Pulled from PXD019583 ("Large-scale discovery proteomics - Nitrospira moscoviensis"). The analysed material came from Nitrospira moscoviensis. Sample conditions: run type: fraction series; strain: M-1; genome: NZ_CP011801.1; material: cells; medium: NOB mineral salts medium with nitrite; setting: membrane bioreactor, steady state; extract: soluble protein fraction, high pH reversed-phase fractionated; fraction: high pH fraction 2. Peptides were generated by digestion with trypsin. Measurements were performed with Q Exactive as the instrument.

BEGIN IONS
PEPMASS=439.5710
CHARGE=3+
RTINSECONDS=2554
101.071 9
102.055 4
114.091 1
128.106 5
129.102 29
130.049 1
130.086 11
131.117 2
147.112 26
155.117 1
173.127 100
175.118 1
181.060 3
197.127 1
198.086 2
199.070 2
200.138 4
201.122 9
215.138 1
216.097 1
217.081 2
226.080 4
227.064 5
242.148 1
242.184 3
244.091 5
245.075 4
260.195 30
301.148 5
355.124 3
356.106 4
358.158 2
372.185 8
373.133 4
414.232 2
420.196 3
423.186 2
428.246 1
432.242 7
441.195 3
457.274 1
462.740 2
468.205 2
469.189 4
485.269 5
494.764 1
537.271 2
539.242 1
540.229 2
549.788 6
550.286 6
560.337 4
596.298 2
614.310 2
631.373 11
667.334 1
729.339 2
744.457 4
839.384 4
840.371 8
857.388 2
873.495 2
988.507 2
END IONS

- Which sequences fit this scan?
  1. SLQDEIAKGDIK | 0.99

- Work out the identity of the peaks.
  m/z 147.112: y(1)
m/z 260.195: y(2)
m/z 432.242: y(4)
m/z 560.337: y(5)
m/z 631.373: y(6)
m/z 744.457: y(7)
m/z 873.495: y(8)
m/z 494.764: y(9)^2
m/z 201.122: b(2)
m/z 129.102: y(1)-H2O
m/z 130.086: y(1)-NH3
m/z 242.184: y(2)-H2O
m/z 414.232: y(4)-H2O
m/z 428.246: y(8)-H2O^2
m/z 549.788: y(10)-H2O^2
m/z 550.286: y(10)-NH3^2
m/z 462.740: b(9)-H2O^2
m/z 173.127: a(2)
m/z 200.138: internal AK
m/z 216.097: internal QD-CO
m/z 217.081: internal DE-CO
m/z 227.064: internal DE-H2O
m/z 242.148: internal LQ
m/z 244.091: internal QD
m/z 245.075: internal DE
m/z 301.148: internal KGD
m/z 355.124: internal QDE-H2O
m/z 358.158: internal DEI
m/z 372.185: internal AKGD
m/z 373.133: internal QDE
m/z 101.071: imm(Q)
m/z 102.055: imm(E)